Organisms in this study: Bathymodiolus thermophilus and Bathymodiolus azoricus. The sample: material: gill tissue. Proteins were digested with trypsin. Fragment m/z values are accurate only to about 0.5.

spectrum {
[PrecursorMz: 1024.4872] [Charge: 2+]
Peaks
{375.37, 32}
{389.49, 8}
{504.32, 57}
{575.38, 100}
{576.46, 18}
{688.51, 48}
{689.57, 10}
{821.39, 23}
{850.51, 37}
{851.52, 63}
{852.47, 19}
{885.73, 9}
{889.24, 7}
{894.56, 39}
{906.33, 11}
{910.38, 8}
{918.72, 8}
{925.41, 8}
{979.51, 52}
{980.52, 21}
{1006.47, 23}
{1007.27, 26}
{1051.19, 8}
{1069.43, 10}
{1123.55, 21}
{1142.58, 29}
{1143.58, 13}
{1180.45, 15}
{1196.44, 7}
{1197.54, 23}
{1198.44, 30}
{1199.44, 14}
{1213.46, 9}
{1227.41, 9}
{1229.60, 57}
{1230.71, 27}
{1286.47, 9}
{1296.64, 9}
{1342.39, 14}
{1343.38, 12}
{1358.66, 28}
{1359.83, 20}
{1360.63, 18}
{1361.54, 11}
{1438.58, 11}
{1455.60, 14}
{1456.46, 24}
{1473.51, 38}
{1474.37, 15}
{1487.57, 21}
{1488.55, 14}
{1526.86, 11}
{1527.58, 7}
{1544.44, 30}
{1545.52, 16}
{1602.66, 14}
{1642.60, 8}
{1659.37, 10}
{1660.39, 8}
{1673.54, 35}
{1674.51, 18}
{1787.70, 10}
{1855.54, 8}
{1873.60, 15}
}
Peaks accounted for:
375.37 → y(3)
504.32 → y(4)
575.38 → y(5)
688.51 → y(6)
851.52 → y(7)
979.51 → y(8)
1142.58 → y(9)
1229.60 → y(10)
1358.66 → y(11)
1487.57 → y(12)
1602.66 → y(13)
1787.70 → y(15)
894.56 → y(15)++
906.33 → b(8)
1069.43 → b(9)
1197.54 → b(10)
1473.51 → b(12)
1544.44 → b(13)
1673.54 → b(14)
1873.60 → b(16)
889.24 → b(8)-NH3
1180.45 → b(10)-NH3
1455.60 → b(12)-H2O
1527.58 → b(13)-NH3
576.46 → y(5) iso1
689.57 → y(6) iso1
852.47 → y(7) iso1
980.52 → y(8) iso1
1143.58 → y(9) iso1
1230.71 → y(10) iso1
1359.83 → y(11) iso1
1474.37 → b(12) iso1
1488.55 → y(12) iso1
1545.52 → b(13) iso1
1674.51 → b(14) iso1
Candidate: FIANDEESYQYLAESIR, probability 0.99
Formula: C91H134N22O32 | Monoisotopic mass: 2046.9535 Da | Mass error: +3.1 ppm | Explained intensity: 70% | Bonds covered: 13 of 16 | Measured neutral mass: 2046.960 Da